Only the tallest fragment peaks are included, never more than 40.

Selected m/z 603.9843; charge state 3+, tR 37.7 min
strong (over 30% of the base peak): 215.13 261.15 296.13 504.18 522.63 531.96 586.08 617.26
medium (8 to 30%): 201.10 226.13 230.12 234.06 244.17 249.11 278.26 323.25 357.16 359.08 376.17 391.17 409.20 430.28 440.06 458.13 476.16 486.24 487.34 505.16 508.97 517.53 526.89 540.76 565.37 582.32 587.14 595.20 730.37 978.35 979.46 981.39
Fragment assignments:
261.15  y2
296.13  b3
376.17  y3
391.17  b4-18
409.20  b4
440.06  b9(2+)
486.24  y5-18 or y10-18(2+)
504.18  y5
505.16  y5 iso1
531.96  b11-18(2+)
540.76  b11(2+)
617.26  y6
730.37  y7
Candidate: GHTLIT(-18.01)TDGTTLLGADNK (0.25); GHTLITT(-18.01)DGTTLLGADNK (0.20); GHTLITTDGT(-18.01)TLLGADNK (0.15); GHTLITTD(-18.01)GTTLLGADNK (0.10)
Positional isomers that this scan does not fully resolve.
Measured neutral mass: 1808.931 Da

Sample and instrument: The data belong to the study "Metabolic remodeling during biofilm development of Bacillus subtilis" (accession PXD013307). In terms of species, the sample is from Bacillus subtilis subsp. subtilis NCIB 3610 = ATCC 6051 = DSM 10. The sample: strain: NCIB 3610; material: pellicle biofilm cells; time: 28 h. The enzyme used for digestion was trypsin. Fragmentation | HCD. MS2 resolution: low (0.5 m/z tolerance).